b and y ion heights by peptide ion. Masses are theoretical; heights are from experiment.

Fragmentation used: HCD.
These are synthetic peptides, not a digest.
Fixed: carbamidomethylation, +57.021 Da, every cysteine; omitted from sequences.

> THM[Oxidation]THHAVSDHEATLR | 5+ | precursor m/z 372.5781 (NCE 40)
[175.1190,100] y1
[239.1139,50] b2
[278.1221,4] b7^3+
[288.2030,46] y2
[363.6983,23] y6^2+
[381.1610,15] b6^2+
[386.1493,15] b3
[389.2507,31] y3
[416.6796,8] b7^2+
[460.2878,54] y4
[464.7278,4] y8^2+
[487.1969,8] b4
[514.2620,4] y9^2+
[589.3304,42] y5
[624.2559,12] b5
[726.3893,12] y6

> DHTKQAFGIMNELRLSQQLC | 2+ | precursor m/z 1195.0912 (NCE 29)
[179.0485,15] y1
[253.0931,51] b2
[292.1326,4] y2
[354.1408,38] b3
[420.1911,4] y3
[482.2358,21] b4
[610.2944,32] b5
[681.3315,40] b6
[748.3658,4] y6
[828.3999,34] b7
[904.4669,15] y7
[985.4993,19] b17^2+
[998.5054,23] b9
[1017.5510,43] y8
[1018.5244,32] y17^2+
[1049.5286,45] b18^2+
[1069.0482,45] y18^2+
[1106.0706,100] b19^2+
[1129.5459,13] b10
[1137.5778,83] y19^2+
[1146.5936,9] y9
[1243.5889,6] b11
[1260.6365,15] y10
[1372.6315,6] b12
[1391.6770,38] y11
[1504.7610,9] y12
[1561.7825,53] y13
[1641.8165,6] b14
[1708.8510,38] y14
[1779.8881,36] y15
[1907.9467,21] y16

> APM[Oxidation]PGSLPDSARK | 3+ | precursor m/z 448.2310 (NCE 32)
[147.1128,3] y1
[169.0972,6] b2
[231.1452,10] y4^2+
[303.2139,2] y2
[316.1326,9] b3
[337.1850,91] y6^2+
[374.2510,6] y3
[393.7271,2] y7^2+
[461.2831,51] y4
[465.7538,2] y9^2+
[470.2068,4] b5
[514.2802,24] y10^2+
[557.2388,20] b6
[576.3100,57] y5
[587.7979,3] y11^2+
[670.3229,8] b7
[673.3628,100] y6
[786.4468,3] y7
[873.4789,5] y8
[930.5003,8] y9
[1027.5531,4] y10

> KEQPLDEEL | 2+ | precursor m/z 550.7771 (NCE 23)
[132.1019,73] y1
[258.1448,3] b2
[261.1445,17] y2
[356.1872,2] b6^2+
[386.2034,84] b3
[390.1871,7] y3
[420.7085,8] b7^2+
[483.2562,3] b4
[485.2298,18] b8^2+
[505.2140,9] y4
[596.3402,43] b5
[618.2981,2] y5
[711.3672,33] b6
[715.3509,66] y6
[840.4098,57] b7
[843.4094,3] y7
[969.4524,100] b8

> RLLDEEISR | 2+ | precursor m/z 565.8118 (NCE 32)
[175.1190,45] y1
[262.1510,5] y2
[270.1924,3] b2
[375.2350,29] y3
[383.2765,7] b3
[498.3035,100] b4
[504.2776,20] y4
[627.3461,23] b5
[633.3203,98] y5
[748.3472,19] y6
[756.3887,71] b6
[861.4312,31] y7
[869.4727,30] b7
[956.5048,26] b8
[974.5153,44] y8

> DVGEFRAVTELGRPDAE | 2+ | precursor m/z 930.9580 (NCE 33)
[215.1026,6] b2
[272.1241,6] b3
[401.1667,3] b4
[431.1772,18] y4
[644.2998,6] y6
[704.3362,6] b6
[715.8730,27] b13^2+
[730.8782,39] y13^2+
[757.3839,15] y7
[764.3994,18] b14^2+
[821.9128,97] b15^2+
[823.9103,3] y15^2+
[857.4314,9] b16^2+
[873.4445,100] y16^2+
[874.4418,3] b8
[886.4265,3] y8
[987.4742,12] y9
[1086.5426,6] y10
[1104.5320,12] b10
[1157.5797,12] y11

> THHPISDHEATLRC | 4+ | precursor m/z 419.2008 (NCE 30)
[179.0485,17] y1
[188.5900,9] b3^2+
[239.1139,73] b2
[293.6584,2] b5^2+
[309.1473,20] b8^3+
[335.1496,27] y2
[352.1616,18] b9^3+
[375.8406,7] b10^3+
[376.1728,94] b3
[394.6879,12] b7^2+
[433.5434,24] y11^3+
[443.7136,26] y7^2+
[448.2337,40] y3
[463.2174,26] b8^2+
[473.2256,6] b4
[479.2297,7] y12^3+
[501.2271,7] y8^2+
[524.9160,8] y13^3+
[527.7387,6] b9^2+
[544.7431,53] y9^2+
[549.2814,85] y4
[601.2852,22] y10^2+
[620.3185,100] y5
[649.8115,25] y11^2+
[749.3610,36] y6
[788.3686,17] b7
[886.4200,5] y7
[1088.4789,5] y9

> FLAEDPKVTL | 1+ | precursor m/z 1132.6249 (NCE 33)
[261.1598,28] b2
[332.1969,14] b3
[460.3130,11] y4
[557.3657,100] y5
[576.2664,18] b5
[673.3192,6] b6
[801.4141,14] b7
[900.4825,48] b8
[1001.5302,13] b9

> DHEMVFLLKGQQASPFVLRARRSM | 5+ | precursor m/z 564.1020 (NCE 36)
[150.0583,28] y1
[237.0903,2] y2
[253.0931,85] b2
[382.1357,65] b3
[393.1915,7] y3
[411.5730,38] y10^3+
[436.7022,2] b7^2+
[440.5837,9] y11^3+
[445.2611,3] y7^2+
[464.2627,4] y12^3+
[494.7953,10] y8^2+
[506.9489,3] y13^3+
[513.1762,45] b4
[549.6351,2] y14^3+
[557.2917,6] b9^2+
[568.3295,19] y9^2+
[568.6423,17] y15^3+
[611.3406,33] y16^3+
[612.2446,47] b5
[616.8559,100] y10^2+
[620.3297,2] y5
[649.0353,14] y17^3+
[649.8317,10] b11^2+
[660.3719,34] y11^2+
[686.7300,8] y18^3+
[695.8904,19] y12^2+
[713.8610,3] b12^2+
[735.7527,8] y19^3+
[759.3130,25] b6
[759.9197,16] y13^2+
[768.7756,2] y20^3+
[823.9490,4] y14^2+
[852.4597,28] y15^2+
[872.3971,10] b7
[916.5072,5] y16^2+
[973.0493,2] y17^2+
[985.4811,5] b8

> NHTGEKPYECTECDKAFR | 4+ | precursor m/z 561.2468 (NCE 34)
[175.1190,28] y1
[252.1091,100] b2
[261.1634,8] y4^2+
[322.1874,21] y2
[353.1568,11] b3
[393.2245,64] y3
[398.6922,26] y6^2+
[463.2134,5] y7^2+
[464.2196,5] b8^2+
[513.7373,15] y8^2+
[521.3195,32] y4
[525.8904,44] y12^3+
[528.7409,21] b9^2+
[539.2208,12] b5
[568.5887,10] y13^3+
[593.7526,32] y9^2+
[608.7562,7] b10^2+
[630.6100,12] y15^3+
[636.3464,31] y5
[658.2739,47] y10^2+
[659.2800,10] b11^2+
[664.2926,40] y16^3+
[667.3158,8] b6
[739.8056,46] y11^2+
[788.3320,90] y12^2+
[796.3770,43] y6
[852.3795,6] y13^2+
[925.4196,17] y7
[1026.4673,15] y8
[1186.4979,11] y9
[1315.5405,6] y10

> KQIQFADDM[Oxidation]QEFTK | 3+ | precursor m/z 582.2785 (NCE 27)
[147.1128,39] y1
[248.1605,46] y2
[249.6554,19] b4^2+
[257.1608,8] b2
[323.1896,17] b5^2+
[326.6687,4] y5^2+
[358.7081,13] b6^2+
[370.2449,37] b3
[395.2289,43] y3
[400.1864,20] y6^2+
[416.2216,4] b7^2+
[457.6998,25] y7^2+
[473.7351,8] b8^2+
[498.3035,90] b4
[515.2133,13] y8^2+
[524.2715,41] y4
[547.2527,10] b9^2+
[550.7319,12] y9^2+
[611.2820,5] b10^2+
[624.2661,14] y10^2+
[645.3719,100] b5
[652.3301,51] y5
[675.8033,9] b11^2+
[688.2953,3] y11^2+
[716.4090,26] b6
[749.3376,2] b12^2+
[799.3655,23] y6
[799.8614,3] b13^2+
[831.4359,21] b7
[914.3924,26] y7
[946.4629,20] b8
[1029.4193,69] y8
[1093.4983,5] b9
[1100.4564,14] y9
[1221.5569,1] b10
[1247.5249,4] y10
[1350.5995,1] b11